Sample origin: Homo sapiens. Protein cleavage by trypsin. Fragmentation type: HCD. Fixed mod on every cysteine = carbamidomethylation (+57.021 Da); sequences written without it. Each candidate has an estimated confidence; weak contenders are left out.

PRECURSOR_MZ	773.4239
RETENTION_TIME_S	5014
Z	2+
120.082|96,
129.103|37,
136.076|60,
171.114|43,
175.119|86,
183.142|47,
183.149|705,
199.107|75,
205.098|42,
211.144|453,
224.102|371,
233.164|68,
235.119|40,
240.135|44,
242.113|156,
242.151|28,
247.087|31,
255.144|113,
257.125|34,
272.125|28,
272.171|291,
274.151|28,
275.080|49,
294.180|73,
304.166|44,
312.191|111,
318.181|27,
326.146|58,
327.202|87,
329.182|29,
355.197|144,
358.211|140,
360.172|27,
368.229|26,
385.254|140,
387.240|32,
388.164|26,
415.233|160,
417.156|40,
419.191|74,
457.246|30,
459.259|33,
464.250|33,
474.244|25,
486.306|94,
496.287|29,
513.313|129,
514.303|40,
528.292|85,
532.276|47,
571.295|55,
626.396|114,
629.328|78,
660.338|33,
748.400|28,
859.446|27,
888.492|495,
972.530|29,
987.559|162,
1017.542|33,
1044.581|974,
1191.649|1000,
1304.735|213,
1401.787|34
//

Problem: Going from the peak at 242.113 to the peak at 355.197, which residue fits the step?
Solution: Here the gap is 113.084, a match for leucine or isoleucine (L/I) with its residue mass of 113.084.

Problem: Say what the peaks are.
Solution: y1 at 175.119, y2 at 272.171, y3 at 385.254, y4 at 513.313, y5 at 626.396, y6(2+) at 387.240, y7 at 888.492, y8 at 987.559, y9 at 1044.581, y10 at 1191.649, y11 at 1304.735, y12 at 1401.787, b2 at 242.113, b3 at 355.197, y2-NH3 at 255.144, y3-NH3 at 368.229, y4-NH3 at 496.287, b2-H2O at 224.102, a3 at 327.202, int PL-CO at 183.149, int FG at 205.098, int PL at 211.144, int LQ at 242.151, int GVD at 272.125, int FGV at 304.166, int LFG at 318.181, int PLF at 358.211, int PLFG at 415.233, int FGVD at 419.191, int PLFGV at 514.303, int PLFGVD at 629.328, Imm-F at 120.082

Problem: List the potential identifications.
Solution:
1. [Carbamyl]-TPLFGVDFLQLPR (confidence 0.99)